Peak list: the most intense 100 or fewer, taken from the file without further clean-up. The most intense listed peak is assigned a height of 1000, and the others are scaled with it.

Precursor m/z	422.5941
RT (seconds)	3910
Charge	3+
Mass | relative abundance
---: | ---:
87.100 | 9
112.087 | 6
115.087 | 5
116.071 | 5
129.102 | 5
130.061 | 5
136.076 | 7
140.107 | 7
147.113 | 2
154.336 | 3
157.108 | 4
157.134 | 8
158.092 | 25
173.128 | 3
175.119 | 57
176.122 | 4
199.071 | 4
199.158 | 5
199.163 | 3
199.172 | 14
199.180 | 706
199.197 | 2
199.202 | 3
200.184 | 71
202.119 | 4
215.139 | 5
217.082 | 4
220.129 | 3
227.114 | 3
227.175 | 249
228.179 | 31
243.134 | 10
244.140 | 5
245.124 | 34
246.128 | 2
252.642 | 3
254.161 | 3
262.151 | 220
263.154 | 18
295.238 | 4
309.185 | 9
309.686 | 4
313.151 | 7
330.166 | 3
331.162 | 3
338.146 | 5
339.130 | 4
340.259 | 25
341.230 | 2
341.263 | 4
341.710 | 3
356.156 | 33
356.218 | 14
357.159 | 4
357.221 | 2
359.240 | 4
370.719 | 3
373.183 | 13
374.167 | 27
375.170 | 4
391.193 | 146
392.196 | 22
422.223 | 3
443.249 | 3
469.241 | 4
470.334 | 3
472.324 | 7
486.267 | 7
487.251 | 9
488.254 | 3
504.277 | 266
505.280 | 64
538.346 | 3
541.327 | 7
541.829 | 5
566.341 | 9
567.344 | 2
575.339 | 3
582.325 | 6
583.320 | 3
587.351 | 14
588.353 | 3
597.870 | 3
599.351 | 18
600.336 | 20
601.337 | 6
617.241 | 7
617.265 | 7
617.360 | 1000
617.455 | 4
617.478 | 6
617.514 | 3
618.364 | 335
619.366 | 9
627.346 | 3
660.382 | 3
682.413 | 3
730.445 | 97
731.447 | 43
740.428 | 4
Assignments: 175.119 y1, 158.092 y1-NH3, 587.351 y4, 566.341 b5, 309.185 y7^3+, 157.134 a2, 472.324 y3, 541.327 y8^2+, 112.087 Imm-R-NH3, 541.829 y8^2+ isotope, 359.240 y2, 157.108 y1-H2O, 176.122 y1 isotope, 588.353 y4 isotope, 538.346 a5, 597.870 y9^2+, 682.413 y5-H2O, 341.710 y5-H2O^2+, 567.344 b5 isotope, 341.230 b3
Match: AIRPQIDLK(prop)R
Posterior probability: 0.35

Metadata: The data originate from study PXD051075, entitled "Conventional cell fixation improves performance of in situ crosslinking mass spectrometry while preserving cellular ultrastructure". The study's record names Escherichia coli and Homo sapiens. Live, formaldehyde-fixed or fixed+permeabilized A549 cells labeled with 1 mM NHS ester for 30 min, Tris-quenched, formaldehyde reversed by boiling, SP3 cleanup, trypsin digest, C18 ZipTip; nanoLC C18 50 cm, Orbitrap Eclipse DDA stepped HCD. Sample conditions: strain: A549; material: cells; treatment: 4% formaldehyde fixation; dose: 1 mM labeling reagent; time: 30 min labeling; medium: Ham's F-12K with 10% FBS. For digestion, trypsin was used. How were the spectra acquired? On Orbitrap Eclipse, using HCD.